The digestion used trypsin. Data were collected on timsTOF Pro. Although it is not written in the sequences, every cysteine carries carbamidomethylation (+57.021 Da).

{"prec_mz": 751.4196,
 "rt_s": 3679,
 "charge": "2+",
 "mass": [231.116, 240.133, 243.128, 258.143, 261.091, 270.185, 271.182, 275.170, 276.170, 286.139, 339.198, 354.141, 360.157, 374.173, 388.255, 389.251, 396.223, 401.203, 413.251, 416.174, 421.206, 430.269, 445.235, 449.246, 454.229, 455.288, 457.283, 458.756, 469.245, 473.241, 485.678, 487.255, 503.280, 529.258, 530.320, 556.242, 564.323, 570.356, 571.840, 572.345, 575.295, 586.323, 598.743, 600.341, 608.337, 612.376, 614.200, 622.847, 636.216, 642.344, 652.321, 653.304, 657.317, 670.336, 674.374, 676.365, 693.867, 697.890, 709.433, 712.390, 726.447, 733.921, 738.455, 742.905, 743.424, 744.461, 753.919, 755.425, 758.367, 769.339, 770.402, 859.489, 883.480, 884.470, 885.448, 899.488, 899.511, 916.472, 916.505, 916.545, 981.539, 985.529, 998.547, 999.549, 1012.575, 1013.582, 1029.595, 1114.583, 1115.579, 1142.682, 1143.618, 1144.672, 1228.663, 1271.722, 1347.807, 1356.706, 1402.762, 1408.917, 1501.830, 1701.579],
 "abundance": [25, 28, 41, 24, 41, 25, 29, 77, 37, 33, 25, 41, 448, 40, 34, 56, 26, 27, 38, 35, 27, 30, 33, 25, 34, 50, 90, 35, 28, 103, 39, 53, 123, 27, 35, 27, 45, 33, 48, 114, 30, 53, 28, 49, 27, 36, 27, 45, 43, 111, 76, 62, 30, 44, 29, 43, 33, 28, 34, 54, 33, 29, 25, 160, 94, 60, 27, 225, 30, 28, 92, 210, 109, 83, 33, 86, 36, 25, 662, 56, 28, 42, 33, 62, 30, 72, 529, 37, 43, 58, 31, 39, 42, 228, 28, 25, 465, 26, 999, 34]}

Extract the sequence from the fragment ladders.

The precursor at m/z 751.4196, charge 2+, has a neutral mass of 1500.825 Da.

y series, C-terminal end first, starting from the mass of water plus a proton (19.018):
y2 275.170: +256.152 = maybe K + Q; order not shown
y3 388.255: +113.085 = L/I
y4 503.280: +115.025 = D
y6 744.461: +241.181 = maybe K + L/I; order not shown
y7 859.489: +115.028 = D
y8 916.505: +57.016 = G
y9 1029.595: +113.090 = L/I
y10 1142.682: +113.087 = L/I
y11 1271.722: +129.040 = E
y12 1402.762: +131.040 = M
From the last y ion to the intact peptide (MH+): 99.07 = V

b series | from N-terminus | start H+ (1.007):
b2 231.116: +230.109 = maybe E + T, or M + V; order not shown
b3 360.157: +129.041 = E
b4 473.241: +113.084 = L/I
b5 586.323: +113.082 = L/I
b7 758.367: +172.044 = maybe D + G; order not shown
b9 999.549: +241.182 = maybe K + L/I; order not shown
b10 1114.583: +115.034 = D
From the final b ion to the full peptide (MH+, water subtracted): 369.24 = a stretch of undetermined residues

The steps fix VMELLGD(241.182 Da)DL(256.152 Da), where a mass stands for residues that they leave open. Mass does not tell L from I, so L stands for either.

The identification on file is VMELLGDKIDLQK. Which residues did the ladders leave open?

241.182: KI, 241.179 by calculation
256.152: QK, 256.154 by calculation
Its calculated mass is 1500.822 Da, and the precursor gives 1500.825.

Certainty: 99%
Peak annotations: y_2 (275.170), y_3 (388.255), y_4 (503.280), y_6 (744.461), y_7 (859.489), y_8 (916.505), y_8 2+ (458.756), y_9 (1029.595), y_10 (1142.682), y_10 2+ (571.840), y_11 (1271.722), y_12 (1402.762), b_2 (231.116), b_3 (360.157), b_4 (473.241), b_5 (586.323), b_7 (758.367), b_9 (999.549), b_10 (1114.583), y_2-NH3 (258.143), y_6-H2O (726.447), y_8-NH3 (899.488), y_9-NH3 (1012.575), b_9-H2O (981.539), precursor-NH3 2+ (742.905), precursor (1501.830), int ME (261.091), int LGD (286.139), int MEL (374.173), int MELL (487.255), b_10 isotope (1115.579)